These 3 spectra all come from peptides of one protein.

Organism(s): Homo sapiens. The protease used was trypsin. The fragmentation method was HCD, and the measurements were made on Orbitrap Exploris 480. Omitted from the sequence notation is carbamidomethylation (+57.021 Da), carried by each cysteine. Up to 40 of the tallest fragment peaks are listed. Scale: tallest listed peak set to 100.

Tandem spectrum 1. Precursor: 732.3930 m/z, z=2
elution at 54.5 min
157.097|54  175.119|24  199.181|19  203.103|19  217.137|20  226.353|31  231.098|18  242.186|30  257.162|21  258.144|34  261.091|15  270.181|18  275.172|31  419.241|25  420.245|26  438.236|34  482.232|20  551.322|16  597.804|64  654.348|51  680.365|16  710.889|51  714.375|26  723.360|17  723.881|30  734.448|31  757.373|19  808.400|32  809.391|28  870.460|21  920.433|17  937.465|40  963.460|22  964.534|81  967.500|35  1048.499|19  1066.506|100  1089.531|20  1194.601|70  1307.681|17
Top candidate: [+43.0058]-ILKEEQELYQK
Match confidence: 0.90
Identified fragments: 157.097 is b1, 242.186 is a2, 257.162 is y2-18, 258.144 is y2-17, 270.181 is b2, 275.172 is y2, 438.236 is y3, 551.322 is y4, 597.804 is y9(2+), 654.348 is y10(2+), 680.365 is y5, 723.881 is precursor-17(2+), 920.433 is y7-17, 937.465 is y7, 1048.499 is y8-18, 1066.506 is y8, 1194.601 is y9, 1307.681 is y10

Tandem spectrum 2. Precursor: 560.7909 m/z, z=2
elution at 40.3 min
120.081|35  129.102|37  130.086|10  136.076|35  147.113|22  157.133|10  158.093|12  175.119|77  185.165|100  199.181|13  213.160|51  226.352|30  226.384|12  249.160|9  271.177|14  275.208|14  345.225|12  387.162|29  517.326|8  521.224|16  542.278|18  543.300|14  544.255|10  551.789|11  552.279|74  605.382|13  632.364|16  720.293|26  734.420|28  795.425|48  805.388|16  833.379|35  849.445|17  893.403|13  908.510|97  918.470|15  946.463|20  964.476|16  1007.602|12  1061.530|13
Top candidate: RDDEGFIIR
Match confidence: 0.99
Identified fragments: 120.081 is imm. F, 158.093 is y1-17, 175.119 is y1, 271.177 is y2-17, 387.162 is b3, 551.789 is precursor-18(2+), 552.279 is precursor-17(2+), 605.382 is y5, 720.293 is b6, 734.420 is y6, 805.388 is a7, 833.379 is b7, 849.445 is y7, 918.470 is a8, 946.463 is b8, 964.476 is y8

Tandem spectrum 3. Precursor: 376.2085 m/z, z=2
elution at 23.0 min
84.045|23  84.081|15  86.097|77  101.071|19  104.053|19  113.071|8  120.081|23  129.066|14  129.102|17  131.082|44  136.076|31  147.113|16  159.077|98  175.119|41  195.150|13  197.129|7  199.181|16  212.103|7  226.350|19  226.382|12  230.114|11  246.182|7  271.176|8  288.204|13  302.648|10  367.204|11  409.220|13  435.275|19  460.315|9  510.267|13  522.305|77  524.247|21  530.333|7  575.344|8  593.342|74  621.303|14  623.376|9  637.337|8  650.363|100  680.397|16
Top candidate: TGASFIR
Match confidence: 0.99
Identified fragments: 86.097 is imm. L/I, 101.071 is int GA-28, 120.081 is imm. F, 129.066 is int GA, 131.082 is a2, 159.077 is b2, 175.119 is y1, 212.103 is b3-18, 230.114 is b3, 271.176 is y2-17, 288.204 is y2, 367.204 is precursor-18(2+), 435.275 is y3, 522.305 is y4, 593.342 is y5, 650.363 is y6

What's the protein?
Unconventional myosin-VI (MYO6, Q9UM54).

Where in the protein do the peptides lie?
ILKEEQELYQK (488-498), RDDEGFIIR (572-580), TGASFIR (661-667).

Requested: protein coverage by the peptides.
Sequence coverage is 2% (27 of 1294 residues).